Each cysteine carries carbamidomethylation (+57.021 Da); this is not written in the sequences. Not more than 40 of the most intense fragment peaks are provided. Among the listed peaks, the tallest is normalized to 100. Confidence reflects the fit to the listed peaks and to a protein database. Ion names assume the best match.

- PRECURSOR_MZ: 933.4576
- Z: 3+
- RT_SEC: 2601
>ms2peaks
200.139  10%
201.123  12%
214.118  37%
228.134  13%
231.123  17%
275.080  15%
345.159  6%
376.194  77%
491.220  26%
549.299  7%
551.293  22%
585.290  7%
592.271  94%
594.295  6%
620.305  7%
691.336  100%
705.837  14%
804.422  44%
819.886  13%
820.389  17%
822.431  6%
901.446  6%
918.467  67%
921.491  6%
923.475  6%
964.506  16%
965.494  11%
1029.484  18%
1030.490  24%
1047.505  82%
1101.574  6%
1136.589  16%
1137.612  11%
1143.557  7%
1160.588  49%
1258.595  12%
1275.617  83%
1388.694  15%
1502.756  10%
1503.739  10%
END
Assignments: 376.19: y3 +SNR, 491.22: y4 +D, 592.27: y5 +T, 691.34: y6 +V, 804.42: y7 +L, 918.47: y8 +N, 1047.51: y9 +E, 1160.59: y10 +L, 1275.62: y11 +D, 1388.69: y12 +L, 1502.76: y13 +N, 214.12: b2 +[Carbamyl]-VA, 345.16: b3 +M, 964.51: b9, 1136.59: b11 +TA, 705.84: b13^2 +CN, 819.89: b15^2 +LD, 901.45: y8-17, 1029.48: y9-18, 1030.49: y9-17, 1143.56: y10-17, 1258.60: y11-17, 200.14: internal NL-28, 201.12: internal VT, 228.13: internal NL, 275.08: internal CN, 820.39: b15^2+i
Proposed peptide: [Carbamyl]-VAMKHPSAVTACNLDLENLVTDSNR
Confidence in the match: confident, 99%
Modified residues: carbamylation on the N-terminus
Calculated monoisotopic mass: 2797.3487 Da
Precursor mass error: +0.8 ppm
Measured neutral mass: 2797.351 Da
Residues the ladder does not order: V1-A2, K4-V9, T10-A11, S23-R25

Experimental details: The sample analysed here came from Homo sapiens. Sample conditions: material: lung tissue; clinical group: lung squamous cell carcinoma tumor; method: label-free LC-MS/MS, Q Exactive, basic reversed-phase fractionation; fraction: bRPLC fraction 01. enzyme=trypsin. The data were collected using HCD fragmentation.